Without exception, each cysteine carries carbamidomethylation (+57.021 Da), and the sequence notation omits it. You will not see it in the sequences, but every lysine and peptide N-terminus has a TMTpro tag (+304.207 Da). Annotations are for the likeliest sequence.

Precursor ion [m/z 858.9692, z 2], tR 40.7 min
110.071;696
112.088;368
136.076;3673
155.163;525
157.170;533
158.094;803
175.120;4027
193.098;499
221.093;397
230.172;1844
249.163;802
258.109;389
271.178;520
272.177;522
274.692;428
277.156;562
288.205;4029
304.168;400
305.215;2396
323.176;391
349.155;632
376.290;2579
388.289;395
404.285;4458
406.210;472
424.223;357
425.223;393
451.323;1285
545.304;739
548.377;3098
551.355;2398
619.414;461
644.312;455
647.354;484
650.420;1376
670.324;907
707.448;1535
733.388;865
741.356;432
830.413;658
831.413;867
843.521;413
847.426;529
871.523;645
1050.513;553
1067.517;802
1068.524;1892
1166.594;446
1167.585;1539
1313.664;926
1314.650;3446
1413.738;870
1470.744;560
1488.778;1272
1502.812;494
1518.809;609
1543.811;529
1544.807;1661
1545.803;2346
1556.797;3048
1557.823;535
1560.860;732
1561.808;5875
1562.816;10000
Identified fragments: 175.12: y1; 288.21: y2; 545.30: y5; 733.39: y7; 847.43: y8; 424.22: y8(2+); 1067.52: y10; 1166.59: y11; 1313.66: y12; 404.29: b1; 551.36: b2; 650.42: b3; 707.45: b4; 158.09: y1-NH3; 271.18: y2-NH3; 830.41: y8-NH3; 376.29: a1; 258.11: internal GAE; 304.17: internal FVG; 112.09: imm(R-NH3); 136.08: imm(Y); 305.22: intact tag
Assignment: VFVGYNSTGAELR
Est. probability: 99%
Modifications: only the fixed ones | Backbone bonds with an ion: 9 of 12 | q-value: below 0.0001 | From protein: Synaptotagmin-1 (Syt1, P46096) | Taxon: Mus musculus | Precursor neutral mass: 1715.924 Da | Order not fixed by the main ion series: S7-T8, G9-E11

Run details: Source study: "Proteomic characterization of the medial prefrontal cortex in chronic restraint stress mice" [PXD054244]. The sample was taken from Mus musculus. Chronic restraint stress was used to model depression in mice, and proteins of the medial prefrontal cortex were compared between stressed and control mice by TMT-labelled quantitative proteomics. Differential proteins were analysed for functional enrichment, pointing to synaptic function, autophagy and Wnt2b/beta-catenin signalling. The sample: material: medial prefrontal cortex. The peptides result from digestion with trypsin. Instrument = Orbitrap Fusion Lumos.